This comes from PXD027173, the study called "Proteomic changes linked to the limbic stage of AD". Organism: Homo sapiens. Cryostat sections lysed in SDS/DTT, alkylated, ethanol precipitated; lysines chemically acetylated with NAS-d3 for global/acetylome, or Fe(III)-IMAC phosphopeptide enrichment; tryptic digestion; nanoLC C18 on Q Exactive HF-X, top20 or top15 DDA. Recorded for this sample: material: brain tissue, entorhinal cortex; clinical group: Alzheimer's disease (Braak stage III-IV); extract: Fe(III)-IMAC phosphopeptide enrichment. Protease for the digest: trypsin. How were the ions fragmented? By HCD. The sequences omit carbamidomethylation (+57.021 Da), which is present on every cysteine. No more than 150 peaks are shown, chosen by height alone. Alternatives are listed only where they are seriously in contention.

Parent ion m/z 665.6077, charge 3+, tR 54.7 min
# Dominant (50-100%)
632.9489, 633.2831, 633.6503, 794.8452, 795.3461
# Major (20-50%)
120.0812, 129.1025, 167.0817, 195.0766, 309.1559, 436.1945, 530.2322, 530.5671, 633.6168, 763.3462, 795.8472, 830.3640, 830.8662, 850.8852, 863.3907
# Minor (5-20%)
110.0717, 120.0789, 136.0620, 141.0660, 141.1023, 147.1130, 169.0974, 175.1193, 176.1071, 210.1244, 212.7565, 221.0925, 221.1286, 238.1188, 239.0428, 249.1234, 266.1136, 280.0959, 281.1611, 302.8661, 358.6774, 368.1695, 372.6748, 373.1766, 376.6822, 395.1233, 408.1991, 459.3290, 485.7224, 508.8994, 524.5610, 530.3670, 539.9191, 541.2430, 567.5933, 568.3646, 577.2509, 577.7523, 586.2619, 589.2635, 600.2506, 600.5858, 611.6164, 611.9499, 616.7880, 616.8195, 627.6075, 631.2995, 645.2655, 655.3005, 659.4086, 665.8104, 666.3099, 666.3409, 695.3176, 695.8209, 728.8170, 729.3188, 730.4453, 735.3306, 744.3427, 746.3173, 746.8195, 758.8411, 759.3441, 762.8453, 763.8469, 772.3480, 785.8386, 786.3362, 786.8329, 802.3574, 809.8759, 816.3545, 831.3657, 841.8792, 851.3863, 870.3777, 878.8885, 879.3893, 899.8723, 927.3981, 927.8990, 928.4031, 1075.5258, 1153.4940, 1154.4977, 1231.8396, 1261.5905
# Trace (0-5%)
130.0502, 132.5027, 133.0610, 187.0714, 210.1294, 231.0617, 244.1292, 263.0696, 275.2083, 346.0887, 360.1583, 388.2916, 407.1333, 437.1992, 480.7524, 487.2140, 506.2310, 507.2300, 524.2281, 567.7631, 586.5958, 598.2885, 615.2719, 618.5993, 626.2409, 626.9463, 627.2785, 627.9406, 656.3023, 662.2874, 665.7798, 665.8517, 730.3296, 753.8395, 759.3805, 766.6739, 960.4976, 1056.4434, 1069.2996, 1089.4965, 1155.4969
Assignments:
- y1 +N, 133.0610
- y2 +M[Oxidation], 280.0959
- y3 +D, 395.1233
- y5 +HL, 645.2655
- y8 +PGA, 870.3777
- y9 +G, 927.3981
- y10 +E, 1056.4434
- y11 +P, 1153.4940
- y11^2+, 577.2509
- y15^2+, 746.3173
- y16^2+ +P, 794.8452
- y17^2+ +A, 830.3640
- y18^2+ +P, 878.8885
- y18^3+, 586.2619
- b2 +AS[Phospho], 239.0428
- b4 +PA, 407.1333
- y2-NH3, 263.0696
- y11-CH4SO, 1089.4965
- y16-CH4SO^2+, 762.8453
- y16-H2O^2+, 785.8386
- y16-NH3^2+, 786.3362
- b2-H3PO4, 141.0660
- b3-H3PO4, 238.1188
- b4-H3PO4, 309.1559
- b9-H3PO4, 744.3427
- b9-H3PO4^2+, 372.6748
- b11-H3PO4^2+, 485.7224
- b16-H3PO4^2+, 695.3176
- precursor-H3PO4^3+, 632.9489
- internal-PGSGH, 436.1945
- imm. H, 110.0717
- b9-H3PO4^2+ isotope, 373.1766
- internal-PGSGH isotope, 437.1992
- y11^2+ isotope, 577.7523
- y18^3+ isotope, 586.5958
- precursor-H3PO4^3+ isotope, 633.2831
- precursor-H3PO4^3+ 2nd isotope, 633.6168
- b16-H3PO4^2+ isotope, 695.8209
- y15^2+ isotope, 746.8195
- y16-CH4SO^2+ isotope, 763.3462
- y16-CH4SO^2+ 2nd isotope, 763.8469
- y16-NH3^2+ isotope, 786.8329
- y16^2+ isotope, 795.3461
- y16^2+ 2nd isotope, 795.8472
- y17^2+ isotope, 830.8662
- y17^2+ 2nd isotope, 831.3657
- y18^2+ isotope, 879.3893
- y9 isotope, 928.4031
- y11 isotope, 1154.4977
- y11 2nd isotope, 1155.4969
Best match: AS[Phospho]PAPGSGHPEGPGAHLDM[Oxidation]N (0.99)
PTMs: phosphorylation on S2 and oxidation on M19
Formula: C79H120N25O32PS
Theoretical neutral mass: 1993.7990 Da
Intensity explained: 46%
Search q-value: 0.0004
Organism: Homo sapiens
Precursor neutral mass: 1993.801 Da
Peptide ends: one end was not made by the enzyme
Order taken from the database: A1-S2, G6-H9, P13-A15, H16-L17